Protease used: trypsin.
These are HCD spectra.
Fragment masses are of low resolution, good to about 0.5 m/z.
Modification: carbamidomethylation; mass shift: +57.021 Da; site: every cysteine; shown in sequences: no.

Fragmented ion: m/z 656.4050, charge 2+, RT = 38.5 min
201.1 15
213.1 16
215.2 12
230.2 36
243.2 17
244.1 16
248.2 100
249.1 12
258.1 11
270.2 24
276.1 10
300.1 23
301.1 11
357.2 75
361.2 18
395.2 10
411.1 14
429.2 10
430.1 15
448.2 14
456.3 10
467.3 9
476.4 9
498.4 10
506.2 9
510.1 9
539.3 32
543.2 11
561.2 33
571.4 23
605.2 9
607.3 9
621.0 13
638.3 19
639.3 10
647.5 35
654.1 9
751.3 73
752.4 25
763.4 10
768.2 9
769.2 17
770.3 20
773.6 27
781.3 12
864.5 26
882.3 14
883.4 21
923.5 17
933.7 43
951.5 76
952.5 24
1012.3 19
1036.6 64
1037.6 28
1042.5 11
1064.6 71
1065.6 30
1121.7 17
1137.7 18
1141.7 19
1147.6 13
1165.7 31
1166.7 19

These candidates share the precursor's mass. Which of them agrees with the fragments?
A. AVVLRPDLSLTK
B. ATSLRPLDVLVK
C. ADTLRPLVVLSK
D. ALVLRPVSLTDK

Option: A; peptide: AVVLRPDLSLTK. Compare the matched b and y ions: 17 for A, 2 for B, 4 for C and 3 for D.

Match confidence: very high, 99%
Fragment assignments:
- 248.2: y2
- 270.2: b3
- 361.2: y3
- 448.2: y4
- 539.3: b5
- 561.2: y5
- 571.4: y10^2+
- 621.0: y11^2+
- 647.5: prec-H2O^2+
- 751.3: b7
- 752.4: b7 isotope
- 773.6: y7
- 864.5: b8
- 933.7: b9-H2O
- 951.5: b9
- 952.5: b9 isotope
- 1042.5: y9
- 1064.6: b10
- 1065.6: b10 isotope
- 1141.7: y10
- 1147.6: b11-H2O
- 1165.7: b11
- 1166.7: b11 isotope